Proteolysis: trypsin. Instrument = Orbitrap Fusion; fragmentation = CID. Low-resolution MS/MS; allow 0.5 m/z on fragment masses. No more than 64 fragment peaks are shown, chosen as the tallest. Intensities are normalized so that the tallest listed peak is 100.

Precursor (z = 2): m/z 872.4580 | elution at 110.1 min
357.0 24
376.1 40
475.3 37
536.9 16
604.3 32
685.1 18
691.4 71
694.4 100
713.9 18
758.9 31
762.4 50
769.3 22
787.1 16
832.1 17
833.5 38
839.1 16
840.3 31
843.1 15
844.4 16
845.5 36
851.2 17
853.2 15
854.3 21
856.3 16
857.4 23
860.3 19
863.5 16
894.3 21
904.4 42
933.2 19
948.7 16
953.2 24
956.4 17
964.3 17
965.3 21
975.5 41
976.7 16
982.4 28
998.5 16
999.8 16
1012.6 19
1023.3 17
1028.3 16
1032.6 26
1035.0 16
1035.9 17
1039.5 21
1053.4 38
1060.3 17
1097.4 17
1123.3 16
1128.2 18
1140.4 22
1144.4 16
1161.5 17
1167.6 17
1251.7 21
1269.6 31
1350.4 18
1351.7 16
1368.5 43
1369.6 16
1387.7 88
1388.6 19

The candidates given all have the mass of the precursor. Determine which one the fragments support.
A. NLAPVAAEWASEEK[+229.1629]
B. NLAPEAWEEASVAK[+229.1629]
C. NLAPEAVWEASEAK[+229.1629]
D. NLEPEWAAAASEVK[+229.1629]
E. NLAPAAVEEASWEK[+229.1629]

Answer: D
Ion types: b and y; matched: 4 for A, 4 for B, 4 for C, 20 for D and 5 for E.

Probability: 99%
Labelled peaks: b3+ at 357.0 | y1+ at 376.1 | y2+ at 475.3 | y3+ at 604.3 | y4+ at 691.4 | y11++ at 694.4 | y12++ at 758.9 | y5+ at 762.4 | b6+ at 769.3 | y6+ at 833.5 | b7+ at 840.3 | prec-H2O++ at 863.5 | b8-NH3+ at 894.3 | y7+ at 904.4 | b9-H2O+ at 964.3 | b9-NH3+ at 965.3 | y8+ at 975.5 | b9+ at 982.4 | b10+ at 1053.4 | b11+ at 1140.4 | y9+ at 1161.5 | b12+ at 1269.6 | b13+ at 1368.5 | b13+ M+1 at 1369.6 | y11+ at 1387.7 | y11+ M+1 at 1388.6